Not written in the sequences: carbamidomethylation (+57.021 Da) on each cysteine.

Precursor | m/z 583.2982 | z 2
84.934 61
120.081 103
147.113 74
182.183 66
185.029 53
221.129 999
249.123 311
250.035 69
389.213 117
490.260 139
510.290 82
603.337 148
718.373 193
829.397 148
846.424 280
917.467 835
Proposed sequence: TFAQDLTNQK (secure, 99%)
Theoretical neutral mass: 1164.5775 Da; Precursor mass error: +3.7 ppm; Order not fixed by the main ion series: T1-F2, D5-L6, N8-Q9
Annotation: imm F 120.081; y1 147.113; a2 221.129; b2 249.123; y3 389.213; y4 490.260; y6 718.373; y7-NH3 829.397; y7 846.424; y8 917.467

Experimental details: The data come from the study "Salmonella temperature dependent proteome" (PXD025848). The sample is from Salmonella enterica subsp. enterica serovar Typhimurium str. 14028S. Sample details: strain: 14028s (NCTC 12023); genotype: wild type; material: whole cell lysate; treatment: growth temperature 20 °C; medium: LB medium. For digestion, trypsin was used. Spectra were acquired on Q Exactive.